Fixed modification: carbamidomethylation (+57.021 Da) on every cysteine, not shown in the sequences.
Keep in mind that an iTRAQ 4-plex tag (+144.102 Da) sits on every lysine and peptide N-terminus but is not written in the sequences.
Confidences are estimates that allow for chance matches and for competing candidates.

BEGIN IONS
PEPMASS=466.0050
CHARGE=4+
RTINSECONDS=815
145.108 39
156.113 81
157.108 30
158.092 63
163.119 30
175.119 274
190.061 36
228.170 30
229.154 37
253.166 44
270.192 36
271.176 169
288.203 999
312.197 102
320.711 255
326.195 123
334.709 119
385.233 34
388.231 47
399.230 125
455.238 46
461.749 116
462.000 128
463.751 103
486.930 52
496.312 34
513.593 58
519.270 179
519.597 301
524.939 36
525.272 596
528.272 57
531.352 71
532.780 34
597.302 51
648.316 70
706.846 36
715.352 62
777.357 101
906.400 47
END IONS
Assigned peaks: 175.119 is y1 +R, 288.203 is y2 +L, 532.780 is y7++, 597.302 is y8++ +E, 531.352 is b2 +KN, 334.709 is b3++ +H, 399.230 is b4++ +E, 463.751 is b5++ +E, 528.272 is b6++ +E, 486.930 is b8+++ +MK, 525.272 is b9+++ +D, 157.108 is y1-H2O, 158.092 is y1-NH3, 270.192 is y2-H2O, 271.176 is y2-NH3, 326.195 is b3-NH3++, 455.238 is b5-NH3++, 519.270 is b6-H2O++, 461.749 is p-NH3++++, 388.231 is int(KD), 648.316 is int(EMKD), 145.108 is tag ion, 462.000 is p-NH3++++ isotope
ID: KNHEEEMKDLR
Conf.: 99%
Other candidates: none
Elemental formula: C70[13C]9H133N22[15N]3O24S; Calculated mass: 1859.9889 Da; Error: +1.1 ppm; Matched intensity: 73%; Cleavages seen: 8 of 10; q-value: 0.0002; Measured neutral mass: 1859.991 Da

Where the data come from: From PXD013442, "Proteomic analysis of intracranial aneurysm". Organism(s): Homo sapiens. Proteins were digested with trypsin. MS2 spectra: HCD, acquired on LTQ Orbitrap.